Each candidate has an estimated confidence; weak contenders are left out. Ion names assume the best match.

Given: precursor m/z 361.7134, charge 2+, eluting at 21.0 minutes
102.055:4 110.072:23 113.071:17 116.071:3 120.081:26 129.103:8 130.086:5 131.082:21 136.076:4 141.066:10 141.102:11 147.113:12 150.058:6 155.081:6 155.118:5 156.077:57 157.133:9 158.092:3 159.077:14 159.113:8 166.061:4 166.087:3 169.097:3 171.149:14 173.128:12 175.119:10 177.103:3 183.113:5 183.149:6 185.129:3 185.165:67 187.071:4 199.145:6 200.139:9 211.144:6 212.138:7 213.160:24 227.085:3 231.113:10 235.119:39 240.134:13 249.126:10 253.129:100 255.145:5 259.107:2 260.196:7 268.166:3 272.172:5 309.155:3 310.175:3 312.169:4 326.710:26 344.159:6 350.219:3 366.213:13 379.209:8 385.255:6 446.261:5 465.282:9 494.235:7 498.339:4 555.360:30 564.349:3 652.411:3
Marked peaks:
ion	m/z
y1+ +H	156.077
y2+ +P	253.129
y3+ +L	366.213
y4+ +V	465.282
y5+ +V	564.349
b2+ +GT	159.077
y2-H2O+	235.119
b2-H2O+	141.066
b3-H2O+	240.134
a2+	131.082
H immonium	110.072
Match: GTVVLPH
ID confidence: 98%
Lower-ranked matches: nothing close
Modified residues: none; Molecular formula: C33H55N9O9; Error: -0.0 ppm; Share of listed intensity explained: 39%; Observed mass: 721.412 Da; Order taken from the database: G1-T2

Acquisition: enzyme=trypsin. Tandem mass spectra were obtained on Q Exactive HF by means of HCD fragmentation.